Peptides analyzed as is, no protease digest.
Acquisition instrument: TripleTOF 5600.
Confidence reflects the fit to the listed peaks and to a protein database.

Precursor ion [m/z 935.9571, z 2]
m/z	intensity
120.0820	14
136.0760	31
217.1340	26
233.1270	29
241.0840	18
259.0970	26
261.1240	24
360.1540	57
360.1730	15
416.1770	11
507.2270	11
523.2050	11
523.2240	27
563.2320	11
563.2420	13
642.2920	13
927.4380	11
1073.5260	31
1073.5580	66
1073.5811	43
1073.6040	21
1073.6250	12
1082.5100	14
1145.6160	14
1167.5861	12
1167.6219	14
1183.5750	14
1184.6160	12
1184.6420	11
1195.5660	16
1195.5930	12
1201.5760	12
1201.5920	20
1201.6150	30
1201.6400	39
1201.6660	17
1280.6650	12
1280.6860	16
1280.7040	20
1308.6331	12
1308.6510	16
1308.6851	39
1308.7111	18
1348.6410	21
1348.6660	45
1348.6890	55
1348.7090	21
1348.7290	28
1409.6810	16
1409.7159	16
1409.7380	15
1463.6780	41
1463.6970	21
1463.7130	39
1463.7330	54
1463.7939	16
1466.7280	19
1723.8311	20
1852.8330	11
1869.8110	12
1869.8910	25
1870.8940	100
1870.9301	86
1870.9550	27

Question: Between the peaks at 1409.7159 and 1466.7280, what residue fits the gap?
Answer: Delta = 57.0121; match: glycine (G) (residue mass 57.0215).

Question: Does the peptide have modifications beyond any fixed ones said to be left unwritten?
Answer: No modification to report.

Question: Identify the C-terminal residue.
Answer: That is glutamate (E).

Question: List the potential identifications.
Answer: YPFDFQGARIITGQEE (prob. 0.99)

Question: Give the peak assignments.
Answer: {"120.0820": "Imm-F", "136.0760": "Imm-Y", "233.1270": "a2", "259.0970": "y2-H2O", "261.1240": "b2", "360.1540": "int(PFD)", "416.1770": "int(TGQE)", "507.2270": "int(PFDF)", "523.2240": "b4", "563.2320": "y5", "927.4380": "precursor-NH3++", "1073.5580": "y10", "1082.5100": "b9", "1195.5930": "b10", "1201.6150": "y11", "1280.6860": "a11", "1308.6851": "b11", "1348.6890": "y12", "1409.7159": "b12", "1463.7130": "y13", "1466.7280": "b13", "1723.8311": "b15", "1870.8940": "precursor"}

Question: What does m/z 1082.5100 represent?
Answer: m/z: 1082.5100 | Ion: b9 | Description: the first 9 residues (YPFDFQGAR), charge 1+

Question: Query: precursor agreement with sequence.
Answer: The theoretical m/z is 935.9521, which gives an error of +5.3 ppm.